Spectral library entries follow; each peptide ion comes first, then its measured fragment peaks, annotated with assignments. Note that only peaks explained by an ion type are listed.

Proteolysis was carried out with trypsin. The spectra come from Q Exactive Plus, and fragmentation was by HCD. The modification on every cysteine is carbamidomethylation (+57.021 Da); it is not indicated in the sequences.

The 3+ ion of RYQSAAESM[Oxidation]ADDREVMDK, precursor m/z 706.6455
147.11:41 <y1>
244.13:8 <y2-H2O>
245.11:5 <y2-NH3>
262.14:37 <y2>
294.65:5 <b5-H2O^2>
389.20:9 <y6^2>
393.18:16 <y3>
438.20:4 <b8-H2O^2>
446.71:23 <y7^2>
448.24:4 <b3>
492.25:8 <y4>
535.26:5 <b4>
539.74:7 <y9^2>
606.30:15 <b5>
624.77:11 <y11-CH4SO^2>
656.78:7 <y11^2>
677.33:17 <b6>
685.31:100 <p-CH4SO^3>
700.64:10 <p-H2O^3>
778.38:8 <a7>
806.38:35 <b7>
813.84:14 <b14^2>
814.35:16 <b14^2 M+1>
863.37:15 <b15^2>
865.41:4 <a8>
875.40:8 <b8-H2O>
892.42:8 <y7>
893.40:10 <b8>
920.39:5 <b16-NH3^2>
928.89:12 <b16^2>
977.90:5 <b17-NH3^2>
986.41:27 <b17^2>
1007.44:8 <y8>
1078.47:13 <y9>
1162.51:14 <b11-CH4SO>
1226.50:8 <b11>
1277.54:6 <b12-CH4SO>
Match confidence: 99%

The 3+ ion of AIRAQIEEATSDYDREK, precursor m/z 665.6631
147.11:41 <y1>
157.13:20 <a2>
173.09:21 <internal AT>
185.13:12 <b2>
200.10:10 <internal AQ>
201.09:11 <internal EA>
215.14:20 <internal IE-CO>
243.13:17 <internal IE>
258.14:13 <y2-H2O>
259.09:17 <internal EE>
270.66:14 <b5^2>
341.23:10 <b3>
355.67:21 <y5^2>
391.73:17 <b7^2>
413.19:20 <y6^2>
432.25:36 <y3>
456.25:17 <b8^2>
456.70:19 <y7^2>
507.23:23 <y8^2>
540.32:66 <b5>
547.28:22 <y4>
625.41:29 <a6>
653.41:60 <b6>
659.66:14 <p-H2O^3>
692.34:10 <y5-H2O>
710.34:73 <y5>
754.45:11 <a7>
782.45:81 <b7>
825.36:76 <y6>
883.49:14 <a8>
894.39:10 <y7-H2O>
911.49:100 <b8>
912.41:86 <y7>
954.53:16 <a9>
982.52:44 <b9>
1013.45:64 <y8>
1065.56:12 <b10-H2O>
1084.48:30 <y9>
1213.52:14 <y10>
1214.54:14 <y10 M+1>
Match confidence: 99%

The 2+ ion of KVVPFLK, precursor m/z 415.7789
70.07:13 <immonium P>
72.08:55 <immonium V>
84.08:100 <immonium K-NH3>
86.10:55 <immonium L/I>
101.11:7 <a1>
120.08:24 <immonium F>
129.10:66 <y1-H2O>
130.09:21 <y1-NH3>
147.11:32 <y1>
171.15:11 <internal VV-CO>
197.13:5 <internal VP>
199.14:4 <internal VV>
204.13:2 <b4-NH3^2>
210.16:3 <b2-H2O>
211.14:9 <b2-NH3>
217.13:5 <internal PF-CO>
228.17:2 <b2>
242.18:3 <y2-H2O>
245.13:16 <internal PF>
260.20:13 <y2>
309.23:3 <b3-H2O>
310.21:5 <b3-NH3>
327.24:4 <b3>
344.19:4 <internal VPF>
358.21:13 <internal PFL>
407.26:9 <y3>
457.28:4 <internal VPFL>
504.32:31 <y4>
554.33:2 <b5-NH3>
571.36:4 <b5>
603.38:13 <y5>
702.45:8 <y6>
Match confidence: 99%

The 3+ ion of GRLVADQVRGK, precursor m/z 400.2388
84.04:29 <immonium Q-NH3>
84.08:100 <immonium K-NH3>
86.10:33 <immonium L/I>
88.04:20 <immonium D>
101.07:21 <immonium Q>
112.09:8 <immonium R-NH3>
129.10:62 <y1-H2O>
130.09:27 <y1-NH3>
147.11:30 <y1>
187.07:11 <internal AD>
187.11:10 <y2-NH3>
197.10:11 <b2-NH3>
204.13:7 <y2>
214.13:21 <b2>
285.67:38 <y5-NH3^2>
294.19:7 <y5^2>
299.22:10 <a3>
310.19:8 <b3-NH3>
327.21:35 <b3>
343.21:7 <y3-NH3>
351.70:5 <y6^2>
360.24:18 <y3>
394.57:8 <p-NH3^3>
398.29:21 <a4>
426.28:59 <b4>
459.31:37 <y4>
497.32:31 <b5>
570.34:35 <y5-NH3>
587.36:27 <y5>
612.35:52 <b6>
685.36:6 <y6-NH3>
702.39:20 <y6>
740.40:8 <b7>
773.43:12 <y7>
Match confidence: 99%

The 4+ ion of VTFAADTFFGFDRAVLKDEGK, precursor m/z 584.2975
171.11:10 <internal AV>
173.13:62 <a2>
183.11:16 <b2-H2O>
187.07:9 <internal AD>
191.12:57 <internal FA-CO>
201.12:46 <b2>
204.13:28 <y2>
217.08:11 <internal DT>
219.11:48 <internal FA>
221.13:74 <internal TF-CO>
249.12:33 <internal TF>
288.12:10 <internal ADT>
315.16:24 <y3-H2O>
320.16:11 <internal TFA>
330.18:14 <b3-H2O>
333.17:33 <y3>
448.20:41 <y4>
508.29:10 <y9^2>
576.29:17 <y5>
667.85:52 <y12^2>
689.38:18 <y6>
741.38:100 <y13^2>
814.92:36 <y14^2>
856.44:9 <y15-H2O^2>
865.44:42 <y15^2>
913.95:9 <y16-H2O^2>
914.45:13 <y16-NH3^2>
922.96:41 <y16^2>
949.47:12 <y17-H2O^2>
958.47:56 <y17^2>
993.99:38 <y18^2>
Match confidence: 99%